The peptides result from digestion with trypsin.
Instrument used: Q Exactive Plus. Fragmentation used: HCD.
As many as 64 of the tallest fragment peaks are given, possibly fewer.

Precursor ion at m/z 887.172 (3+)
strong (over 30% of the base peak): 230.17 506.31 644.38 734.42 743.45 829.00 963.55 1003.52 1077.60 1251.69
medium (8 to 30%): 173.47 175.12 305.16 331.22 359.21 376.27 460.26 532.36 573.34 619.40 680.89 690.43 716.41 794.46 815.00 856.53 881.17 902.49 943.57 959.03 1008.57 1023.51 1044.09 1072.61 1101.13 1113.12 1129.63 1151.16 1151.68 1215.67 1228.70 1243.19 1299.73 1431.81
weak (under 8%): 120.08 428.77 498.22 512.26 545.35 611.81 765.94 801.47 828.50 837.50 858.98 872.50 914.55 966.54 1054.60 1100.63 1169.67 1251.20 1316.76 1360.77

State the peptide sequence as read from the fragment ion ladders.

Converting the precursor at m/z 887.172 (3+) to neutral mass gives 2658.494 Da.

Take water plus a proton (19.018) as the start and read the y series from the C-terminus:
y1 175.12: +156.10 = R
y? 506.31: +331.19 = an open gap
y? 734.42: +228.11 = a gap, perhaps D + L/I, or E + V, or M + P
y? 1003.52: +269.10 = an open gap
y? 1360.77: +357.25 = K(+229.16)
y? 1431.81: +71.04 = A
Last y ion to whole peptide (MH+): 1227.69 = an open gap

Reading the b ions from the N-terminus, with a proton (1.007) as the start:
b1 359.21: +358.20 = E with the terminal +229.16
b2 460.26: +101.05 = T
b3 573.34: +113.08 = L/I
b4 644.38: +71.04 = A
b5 743.45: +99.07 = V
b6 856.53: +113.08 = L/I
b7 943.57: +87.04 = S
b8 1072.61: +129.04 = E
b9 1129.63: +57.02 = G
b10 1228.70: +99.07 = V
b11 1299.73: +71.03 = A

The steps fix [TMT6plex]-ETLAVLSEGVAK[TMT6plex][269.10 Da][228.11 Da][331.19 Da]R, where a mass stands for residues that they leave open. L = Leu or Ile.

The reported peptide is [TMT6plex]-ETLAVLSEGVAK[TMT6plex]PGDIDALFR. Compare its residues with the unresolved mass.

- PGD: calculated 269.101, observed 269.10
- ID: calculated 228.111, observed 228.11
- ALF: calculated 331.190, observed 331.19
Its calculated mass is 2658.500 Da, and the precursor gives 2658.494.

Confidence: firm, 99%
Peak labels: 175.12 y1 | 506.31 y4 | 734.42 y6 | 1003.52 y9 | 1360.77 y10 | 680.89 y10++ | 1431.81 y11 | 716.41 y11++ | 765.94 y12++ | 794.46 y13++ | 858.98 y14++ | 902.49 y15++ | 959.03 y16++ | 1008.57 y17++ | 1044.09 y18++ | 1100.63 y19++ | 1151.16 y20++ | 359.21 b1 | 460.26 b2 | 573.34 b3 | 644.38 b4 | 743.45 b5 | 856.53 b6 | 943.57 b7 | 1072.61 b8 | 1129.63 b9 | 1228.70 b10 | 1299.73 b11 | 829.00 b12++ | 963.55 b15++ | 1077.60 b17++ | 1113.12 b18++ | 1169.67 b19++ | 1243.19 b20++ | 305.16 y2-NH3 | 1054.60 b8-H2O | 331.22 a1 | 545.35 a3 | 881.17 parent-H2O+++ | 498.22 int(PGDID) | 120.08 imm F | 230.17 cleaved tag | 1101.13 y19++ iso1